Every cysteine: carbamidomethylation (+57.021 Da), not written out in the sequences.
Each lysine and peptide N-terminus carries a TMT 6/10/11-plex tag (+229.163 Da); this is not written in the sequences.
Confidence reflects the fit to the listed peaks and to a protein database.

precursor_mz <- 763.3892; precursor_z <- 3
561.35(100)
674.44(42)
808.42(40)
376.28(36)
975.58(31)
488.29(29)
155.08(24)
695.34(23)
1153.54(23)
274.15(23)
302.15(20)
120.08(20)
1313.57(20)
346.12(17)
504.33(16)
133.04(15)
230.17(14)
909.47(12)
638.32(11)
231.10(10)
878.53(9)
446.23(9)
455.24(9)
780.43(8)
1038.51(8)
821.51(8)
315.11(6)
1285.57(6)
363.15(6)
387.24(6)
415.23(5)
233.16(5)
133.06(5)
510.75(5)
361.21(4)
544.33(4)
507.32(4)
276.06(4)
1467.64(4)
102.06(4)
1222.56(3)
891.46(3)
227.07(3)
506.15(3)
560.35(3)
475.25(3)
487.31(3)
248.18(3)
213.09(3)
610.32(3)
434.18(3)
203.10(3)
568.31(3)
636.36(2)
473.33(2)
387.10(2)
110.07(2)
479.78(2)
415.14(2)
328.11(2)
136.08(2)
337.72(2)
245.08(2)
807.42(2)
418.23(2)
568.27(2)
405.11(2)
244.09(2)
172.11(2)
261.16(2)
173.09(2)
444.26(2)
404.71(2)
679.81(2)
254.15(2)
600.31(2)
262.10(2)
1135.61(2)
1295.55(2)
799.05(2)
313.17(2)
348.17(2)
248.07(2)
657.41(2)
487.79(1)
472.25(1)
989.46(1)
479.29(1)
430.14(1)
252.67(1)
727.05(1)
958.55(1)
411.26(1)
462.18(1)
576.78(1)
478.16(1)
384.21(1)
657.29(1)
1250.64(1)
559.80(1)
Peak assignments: 376.28 y1 +K, 504.33 y2 +Q, 252.67 y2++, 561.35 y3 +G, 674.44 y4 +L, 337.72 y4++, 821.51 y5 +F, 411.26 y5++, 878.53 y6 +G, 975.58 y7 +P, 488.29 y7++, 1135.61 y8 +C, 568.31 y8++, 1250.64 y9 +D, 361.21 b1 +M, 418.23 b2 +G, 475.25 b3 +G, 638.32 b4 +Y, 695.34 b5 +G, 808.42 b6 +I, 909.47 b7 +T, 1038.51 b8 +E, 1153.54 b9 +D, 1313.57 b10 +C, 1467.64 b12 +PG, 487.31 y2-NH3, 544.33 y3-NH3, 657.41 y4-NH3, 958.55 y7-NH3, 479.78 y7-NH3++, 891.46 b7-H2O, 1295.55 b10-H2O, 610.32 a4, 780.43 a6, 1285.57 a10, 155.08 internal-PG, 203.10 internal-TE-CO, 213.09 internal-TE-H2O, 227.07 internal-ED-H2O, 231.10 internal-TE, 233.16 internal-FL-CO, 245.08 internal-ED, 248.07 internal-DC-CO, 261.16 internal-FL, 276.06 internal-DC, 302.15 internal-PGF, 315.11 internal-CPG, 328.11 internal-TED-H2O, 346.12 internal-TED, 387.10 internal-EDC-H2O, 405.11 internal-EDC, 415.23 internal-PGFL, 430.14 internal-DCPG, 462.18 internal-CPGF, 472.25 internal-PGFLG, 506.15 internal-TEDC, 600.31 internal-PGFLGQ, 102.06 E immonium, 120.08 F immonium, 133.04 C(cam) immonium, 136.08 Y immonium, 230.17 intact tag
Candidate peptides: {"MGGYGITEDCPGFLGQK": 0.99}
Modified residues: only the fixed ones
Chemical formula: C95[13C]8H160N22[15N]2O30S2
Theoretical neutral mass: 2287.1383 Da
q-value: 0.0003
Observed mass: 2287.146 Da
Specificity: one end was not made by the enzyme

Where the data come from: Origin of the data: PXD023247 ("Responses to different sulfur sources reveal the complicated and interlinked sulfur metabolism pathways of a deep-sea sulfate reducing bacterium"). The sample was taken from Oceanidesulfovibrio marinus. Sample conditions: run type: fraction series; strain: CS1; material: cells. Enzyme: trypsin. The measurements used Q Exactive Plus as the mass spectrometer and HCD for fragmentation.